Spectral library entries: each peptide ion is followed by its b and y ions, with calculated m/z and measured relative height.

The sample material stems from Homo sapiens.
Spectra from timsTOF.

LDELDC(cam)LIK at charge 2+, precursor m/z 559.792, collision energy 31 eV
<peaks>
229.118 64.4 (b2)
260.197 23.6 (y2)
358.161 68.1 (b3)
373.281 26.7 (y3)
471.245 51.3 (b4)
533.312 72.8 (y4)
648.339 40.3 (y5)
746.303 90.0 (b6)
761.423 31.4 (y6)
859.387 45.0 (b7)
890.465 64.9 (y7)
972.471 40.3 (b8)
1005.492 100.0 (y8)
</peaks>

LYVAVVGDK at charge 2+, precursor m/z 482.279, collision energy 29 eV
<peaks>
262.140 8.8 (y2)
277.155 16.1 (b2)
319.161 23.2 (y3)
376.223 5.6 (b3)
418.230 31.5 (y4)
517.298 6.6 (y5)
546.329 10.3 (b5)
588.335 30.6 (y6)
687.404 100.0 (y7)
702.419 11.3 (b7)
817.445 8.1 (b8)
850.467 10.4 (y8)
</peaks>

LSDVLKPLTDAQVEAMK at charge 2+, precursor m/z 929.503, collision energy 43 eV
<peaks>
278.153 93.3 (y2)
316.150 100.0 (b3)
349.190 34.0 (y3)
415.219 44.0 (b4)
478.233 23.3 (y4)
528.303 68.0 (b5)
656.398 26.0 (b6)
776.397 78.0 (y7)
967.582 72.7 (b9)
1082.609 44.7 (b10)
1153.646 22.7 (b11)
1202.609 20.0 (y11)
1281.705 48.0 (b12)
1330.703 45.3 (y12)
</peaks>

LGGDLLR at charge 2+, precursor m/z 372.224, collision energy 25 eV
<peaks>
288.203 21.4 (y2)
343.161 31.8 (b4)
401.287 7.2 (y3)
456.245 6.2 (b5)
516.314 19.5 (y4)
573.336 38.4 (y5)
630.357 100.0 (y6)
</peaks>

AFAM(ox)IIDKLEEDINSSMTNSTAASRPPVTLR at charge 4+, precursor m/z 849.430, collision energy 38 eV
<peaks>
290.150 19.8 (b3)
437.185 20.8 (b4)
453.741 31.2 (b8++)
498.801 39.6 (y9++)
550.269 26.0 (b5)
574.805 45.1 (b10++)
584.844 49.7 (y11++)
628.359 25.3 (y12++)
639.326 27.4 (b11++)
663.353 21.5 (b6)
682.425 11.5 (y6)
685.381 42.4 (y13++)
696.839 37.8 (b12++)
735.905 44.4 (y14++)
753.381 38.5 (b13++)
801.425 26.7 (y15++)
810.403 51.0 (b14++)
844.941 29.5 (y16++)
853.919 25.3 (b15++)
888.457 35.8 (y17++)
897.435 25.7 (b16++)
906.475 29.5 (b8)
945.479 100.0 (y18++)
1002.021 14.6 (y19++)
1019.559 47.6 (b9)
1059.534 27.4 (y20++)
1124.055 20.8 (y21++)
1148.602 12.2 (b10)
1188.577 20.1 (y22++)
1277.645 19.4 (b11)
1392.672 26.4 (b12)
</peaks>

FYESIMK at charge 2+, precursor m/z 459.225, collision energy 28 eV
<peaks>
278.153 24.7 (y2)
311.139 24.7 (b2)
391.237 19.9 (y3)
478.269 14.0 (y4)
527.214 12.9 (b4)
607.312 100.0 (y5)
770.375 51.4 (y6)
771.338 8.3 (b6)
</peaks>